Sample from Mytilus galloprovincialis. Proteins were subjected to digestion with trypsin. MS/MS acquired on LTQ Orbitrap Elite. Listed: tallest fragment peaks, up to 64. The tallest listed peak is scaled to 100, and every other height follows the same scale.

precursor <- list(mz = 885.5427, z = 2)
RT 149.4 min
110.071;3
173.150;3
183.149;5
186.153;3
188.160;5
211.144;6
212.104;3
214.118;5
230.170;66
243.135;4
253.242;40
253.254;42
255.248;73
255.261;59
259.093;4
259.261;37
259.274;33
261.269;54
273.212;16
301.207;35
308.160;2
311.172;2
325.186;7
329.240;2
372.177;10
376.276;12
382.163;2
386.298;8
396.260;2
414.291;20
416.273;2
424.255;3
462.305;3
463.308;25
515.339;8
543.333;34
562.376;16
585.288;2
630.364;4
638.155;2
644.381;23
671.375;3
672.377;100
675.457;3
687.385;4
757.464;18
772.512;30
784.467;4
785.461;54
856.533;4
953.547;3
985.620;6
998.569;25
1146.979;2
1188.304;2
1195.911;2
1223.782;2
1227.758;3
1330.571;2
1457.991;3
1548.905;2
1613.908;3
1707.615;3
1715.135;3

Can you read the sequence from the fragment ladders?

Neutral mass 1769.071 Da (precursor m/z 885.5427, 2+).

y ladder (C-terminus first), start = water + proton (19.018):
y1 376.276: +357.258 = K(+229.16)
y2 463.308: +87.032 = S
y3 562.376: +99.068 = V
y4 675.457: +113.081 = L/I
y5 772.512: +97.055 = P
y7 985.620: +213.108 = possibly G + R, or N + V
y9 1227.758: +242.138 = possibly E + L/I
From the last y ion to the intact peptide (MH+): 542.32 = a gap (residues unknown)

b ladder (N-terminus first), start = proton (1.007):
b1 301.207: +300.200 = A with the terminal +229.16
b2 414.291: +113.084 = L/I
b3 543.333: +129.042 = E
b4 672.377: +129.044 = E
b5 785.461: +113.084 = L/I
b7 998.569: +213.108 = possibly G + R, or N + V

The steps fix [+229.1629]-ALEEL{213.108}PLVSK[+229.1629], where a mass stands for residues that they leave open. Mass does not tell L from I, so L stands for either.

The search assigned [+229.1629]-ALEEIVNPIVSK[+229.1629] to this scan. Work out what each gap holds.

213.108 Da is VN, whose residues add up to 213.111.
Total: 1769.070 Da calculated, 1769.071 Da from the precursor.

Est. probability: 0.99
Peak assignments:
int(PI-CO): 183.149
int(PI): 211.144
int(NP): 212.104
int(VN): 214.118
intact tag: 230.170
int(LE): 243.135
int(EE): 259.093
a_1: 273.212
b_1: 301.207
int(VNP): 311.172
int(NPI): 325.186
int(LEE): 372.177
y_1: 376.276
a_2: 386.298
b_2: 414.291
int(IVNP): 424.255
y_2: 463.308
a_3: 515.339
b_3: 543.333
y_3: 562.376
a_4: 644.381
b_4: 672.377
y_4: 675.457
a_5: 757.464
y_5: 772.512
b_5: 785.461
y_7: 985.620
b_7: 998.569
y_9: 1227.758